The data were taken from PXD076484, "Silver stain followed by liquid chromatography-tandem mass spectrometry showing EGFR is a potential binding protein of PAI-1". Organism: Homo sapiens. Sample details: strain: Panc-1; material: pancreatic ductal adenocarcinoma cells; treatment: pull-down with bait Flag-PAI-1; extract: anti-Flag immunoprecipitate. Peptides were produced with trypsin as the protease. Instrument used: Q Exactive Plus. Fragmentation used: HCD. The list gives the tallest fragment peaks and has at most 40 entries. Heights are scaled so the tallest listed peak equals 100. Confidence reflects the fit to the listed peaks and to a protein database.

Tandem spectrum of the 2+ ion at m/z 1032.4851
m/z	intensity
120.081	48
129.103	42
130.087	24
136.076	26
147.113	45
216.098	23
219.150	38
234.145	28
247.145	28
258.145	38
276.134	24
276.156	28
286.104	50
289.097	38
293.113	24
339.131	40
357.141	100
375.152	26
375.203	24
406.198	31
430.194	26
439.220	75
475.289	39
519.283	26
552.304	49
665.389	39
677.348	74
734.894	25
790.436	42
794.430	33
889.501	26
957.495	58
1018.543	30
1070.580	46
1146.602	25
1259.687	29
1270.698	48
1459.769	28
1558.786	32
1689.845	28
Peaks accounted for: 147.113 = y1 +K, 276.156 = y2 +E, 439.220 = y3 +Y, 552.304 = y4 +L, 665.389 = y5 +L, 794.430 = y6 +E, 957.495 = y7 +Y, 1070.580 = y8 +L, 1270.698 = y10 +SL, 1558.786 = y12 +C(cam)Q, 375.152 = b4, 129.103 = y1-H2O, 130.087 = y1-NH3, 258.145 = y2-H2O, 286.104 = b3-H2O, 357.141 = b4-H2O, 216.098 = int. QS, 289.097 = int. C(cam)Q, 293.113 = int. YE, 406.198 = int. LYE, 519.283 = int. LLYE, 136.076 = Y immonium
Possible peptides:
- ESSAMC(cam)QSLLYELLYEK (prob. 99%)
Mods: carbamidomethylation on C6 | Molecular formula: C90H142N20O31S2 | Theoretical neutral mass: 2062.9591 Da | Error: -1.7 ppm | Bond coverage: 11 of 16 | Taxon: Homo sapiens | Stretches of unproven order: E1-A4, C6-Q7, S8-L9
Likely interfering peptide: VFQTEAELQEVISDLQSK (2+, m/z 1032.54): 234.145 = y2, 247.145 = b2, 375.203 = b3, 475.289 = y4, 677.348 = y6, 790.436 = y7, 889.501 = y8, 1018.543 = y9, 1146.602 = y10, 1259.687 = y11, 1459.769 = y13